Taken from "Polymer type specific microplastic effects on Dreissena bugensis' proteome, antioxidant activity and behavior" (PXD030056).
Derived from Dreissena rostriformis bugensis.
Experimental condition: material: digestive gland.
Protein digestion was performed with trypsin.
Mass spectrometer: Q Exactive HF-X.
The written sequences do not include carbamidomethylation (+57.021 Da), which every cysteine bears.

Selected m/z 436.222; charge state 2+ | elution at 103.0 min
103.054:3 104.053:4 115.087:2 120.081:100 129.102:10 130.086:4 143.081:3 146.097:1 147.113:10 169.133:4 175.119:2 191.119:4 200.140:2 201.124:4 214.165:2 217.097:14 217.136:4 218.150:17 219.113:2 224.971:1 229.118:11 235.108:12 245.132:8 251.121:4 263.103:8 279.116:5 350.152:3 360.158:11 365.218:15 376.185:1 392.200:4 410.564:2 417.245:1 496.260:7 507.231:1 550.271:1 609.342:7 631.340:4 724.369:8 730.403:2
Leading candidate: FDLMFAK [high, 99%]
Modified residues: none | Chemical formula: C42H62N8O10S | Theoretical neutral mass: 870.4310 Da | Precursor neutral mass: 870.429 Da | Residues the ladder does not order: none
Matched peaks:
immonium M 104.053
immonium F 120.081
y1-H2O 129.102
y1-NH3 130.086
y1 147.113
internal-FA-CO 191.119
y2-H2O 200.140
y2-NH3 201.124
internal-LM-CO 217.136
y2 218.150
internal-FA 219.113
internal-DL 229.118
a2 235.108
internal-LM 245.132
internal-MF-CO 251.121
b2 263.103
internal-MF 279.116
internal-MFA 350.152
internal-DLM 360.158
y3 365.218
b3 376.185
internal-LMF 392.200
y4 496.260
b4 507.231
y5 609.342
y6 724.369